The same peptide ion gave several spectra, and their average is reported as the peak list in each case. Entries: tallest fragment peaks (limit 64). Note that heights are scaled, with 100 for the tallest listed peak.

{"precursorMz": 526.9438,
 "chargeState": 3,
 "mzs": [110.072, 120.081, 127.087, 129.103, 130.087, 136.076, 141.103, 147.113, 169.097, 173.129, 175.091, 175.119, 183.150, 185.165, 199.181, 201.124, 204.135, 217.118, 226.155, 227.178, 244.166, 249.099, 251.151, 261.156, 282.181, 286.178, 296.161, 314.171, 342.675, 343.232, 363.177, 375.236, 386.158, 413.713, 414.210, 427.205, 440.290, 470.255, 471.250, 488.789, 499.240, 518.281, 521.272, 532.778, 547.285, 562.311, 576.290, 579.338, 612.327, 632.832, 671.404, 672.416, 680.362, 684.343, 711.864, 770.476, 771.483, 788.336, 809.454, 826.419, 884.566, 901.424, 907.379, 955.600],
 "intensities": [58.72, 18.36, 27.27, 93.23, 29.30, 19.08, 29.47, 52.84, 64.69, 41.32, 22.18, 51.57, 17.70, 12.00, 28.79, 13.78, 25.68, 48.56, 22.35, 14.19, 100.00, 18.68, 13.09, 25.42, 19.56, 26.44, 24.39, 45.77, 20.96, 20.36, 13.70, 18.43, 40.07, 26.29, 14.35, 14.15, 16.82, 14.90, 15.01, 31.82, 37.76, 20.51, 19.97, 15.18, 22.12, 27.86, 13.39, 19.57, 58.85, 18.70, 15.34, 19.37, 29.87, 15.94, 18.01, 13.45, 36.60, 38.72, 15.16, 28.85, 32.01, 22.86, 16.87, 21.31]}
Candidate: AMERDGQLVFTRR [good]
PTMs: none | Theoretical neutral mass: 1577.8096 Da | Protein: Ribonuclease R (rnr, P21499) | Position in protein: 61-73
Fragment annotation:
mz,ion
175.119,y1
579.338,y4
488.789,y8 2+
788.336,b7
901.424,b8
562.311,y4-NH3
680.362,y11-NH3 2+
386.158,b7-NH3 2+
175.091,a2
521.272,precursor-NH3 3+
120.081,immonium F

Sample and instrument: Species of origin: Escherichia coli. Fragmentation = HCD.